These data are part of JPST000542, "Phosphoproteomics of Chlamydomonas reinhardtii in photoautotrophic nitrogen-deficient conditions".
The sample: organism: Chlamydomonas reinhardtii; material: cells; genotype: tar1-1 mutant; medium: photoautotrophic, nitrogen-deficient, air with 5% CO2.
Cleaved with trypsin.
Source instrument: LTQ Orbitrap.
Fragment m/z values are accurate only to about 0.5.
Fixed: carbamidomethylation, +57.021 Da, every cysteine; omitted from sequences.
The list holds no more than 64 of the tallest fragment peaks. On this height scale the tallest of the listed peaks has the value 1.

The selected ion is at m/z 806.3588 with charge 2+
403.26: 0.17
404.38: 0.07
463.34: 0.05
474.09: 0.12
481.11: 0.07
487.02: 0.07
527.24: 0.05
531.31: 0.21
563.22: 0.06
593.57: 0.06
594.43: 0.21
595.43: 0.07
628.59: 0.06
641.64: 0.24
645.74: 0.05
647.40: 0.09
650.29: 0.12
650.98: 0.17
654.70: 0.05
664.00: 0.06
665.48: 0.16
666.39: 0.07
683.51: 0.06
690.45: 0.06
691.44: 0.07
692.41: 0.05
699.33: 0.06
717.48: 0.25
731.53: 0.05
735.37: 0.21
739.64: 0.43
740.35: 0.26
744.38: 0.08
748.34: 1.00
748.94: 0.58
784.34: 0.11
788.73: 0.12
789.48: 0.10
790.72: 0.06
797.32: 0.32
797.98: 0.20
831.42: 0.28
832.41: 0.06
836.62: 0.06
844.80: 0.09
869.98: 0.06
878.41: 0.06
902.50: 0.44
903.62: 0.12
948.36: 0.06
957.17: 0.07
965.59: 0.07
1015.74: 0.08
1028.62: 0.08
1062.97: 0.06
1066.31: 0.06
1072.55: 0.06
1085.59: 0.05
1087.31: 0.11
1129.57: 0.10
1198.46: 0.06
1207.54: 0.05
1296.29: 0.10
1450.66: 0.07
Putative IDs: {"TLTS[Phospho]GGLANGEGAGGGGR": "more likely than not", "TLT[Phospho]SGGLANGEGAGGGGR": "less likely", "T[Phospho]LTSGGLANGEGAGGGGR": "less likely"}
Assigned peaks, taking the likeliest candidate: 403.26 -> y(5), 474.09 -> y(6) +A, 531.31 -> y(7) +G, 717.48 -> y(9) +GE, 831.42 -> y(10) +N, 902.50 -> y(11) +A, 1072.55 -> y(13) +GL, 1129.57 -> y(14) +G, 1198.46 -> y(15)-H3PO4, 650.29 -> y(16)-H3PO4++, 683.51 -> b(8)-H3PO4, 878.41 -> b(9)-NH3, 797.32 -> precursor-H2O++, 404.38 -> y(5) M+1, 832.41 -> y(10) M+1, 903.62 -> y(11) M+1